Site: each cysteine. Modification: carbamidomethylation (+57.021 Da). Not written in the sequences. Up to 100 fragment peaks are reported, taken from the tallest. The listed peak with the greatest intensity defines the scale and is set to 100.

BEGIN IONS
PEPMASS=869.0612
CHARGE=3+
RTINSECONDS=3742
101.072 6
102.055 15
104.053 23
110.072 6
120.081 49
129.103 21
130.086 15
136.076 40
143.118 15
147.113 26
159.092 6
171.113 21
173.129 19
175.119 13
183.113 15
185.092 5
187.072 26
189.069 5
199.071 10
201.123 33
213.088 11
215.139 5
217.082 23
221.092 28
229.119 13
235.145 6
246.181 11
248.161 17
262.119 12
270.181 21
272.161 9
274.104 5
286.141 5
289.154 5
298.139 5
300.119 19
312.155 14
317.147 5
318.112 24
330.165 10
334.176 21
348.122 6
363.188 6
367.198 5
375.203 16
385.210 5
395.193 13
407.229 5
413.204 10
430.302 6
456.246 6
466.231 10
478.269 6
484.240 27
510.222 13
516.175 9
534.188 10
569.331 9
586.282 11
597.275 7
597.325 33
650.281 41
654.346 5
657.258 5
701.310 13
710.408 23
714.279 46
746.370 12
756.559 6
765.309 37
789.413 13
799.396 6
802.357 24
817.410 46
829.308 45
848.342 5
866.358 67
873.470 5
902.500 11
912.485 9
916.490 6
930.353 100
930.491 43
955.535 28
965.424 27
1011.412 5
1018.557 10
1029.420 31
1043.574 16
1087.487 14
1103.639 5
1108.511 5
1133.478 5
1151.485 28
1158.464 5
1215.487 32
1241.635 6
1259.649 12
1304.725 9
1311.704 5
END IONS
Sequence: YGLPDSLAILSEMGEVTDGM(ox)M(ox)DTK (high)
Elemental formula: C109H177N25O42S3
Calculated monoisotopic mass: 2604.1645 Da
Matched intensity: 62%
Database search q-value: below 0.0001
From protein: PAT complex subunit CCDC47 (CCDC47, Q96A33)
Location: 293-316
Species: Homo sapiens
Order taken from the database: Y1-G2, P4-L7, S11-E12
Identified fragments: 102.055: Imm-E, 104.053: Imm-M, 129.103: y(1)-H2O, 130.086: y(1)-NH3, 136.076: Imm-Y, 147.113: y(1), 221.092: b(2), 248.161: y(2), 272.161: internal SLA, 274.104: internal TDG, 286.141: internal GEV, 300.119: internal PDS, 312.155: internal LSE-H2O, 318.112: internal EMG, 330.165: internal LSE, 334.176: b(3), 348.122: internal SEM, 363.188: y(3), 413.204: internal LPDS, 484.240: internal PDSLA, 510.222: y(4), 597.325: internal PDSLAI, 650.281: y(6)-CH4SO, 657.258: y(5), 714.279: y(6), 746.370: b(7), 765.309: y(7)-CH4SO, 789.413: a(8), 799.396: b(8)-H2O, 817.410: b(8), 829.308: y(7), 866.358: y(8)-CH4SO, 902.500: a(9), 912.485: b(9)-H2O, 930.353: y(8), 930.491: b(9), 965.424: y(9)-CH4SO, 1011.412: y(9)-H2O, 1029.420: y(9), 1043.574: b(10), 1151.485: y(11)-CH4SO, 1158.464: y(10), 1215.487: y(11), 1241.635: b(12)-H2O, 1259.649: b(12)

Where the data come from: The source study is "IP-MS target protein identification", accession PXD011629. Sample conditions: material: SDS-PAGE gel band of immunoprecipitate; treatment: immunoprecipitation with monoclonal antibody; extract: antibody pull-down, in-gel digest. The digesting enzyme was trypsin. Ions fragmented via HCD.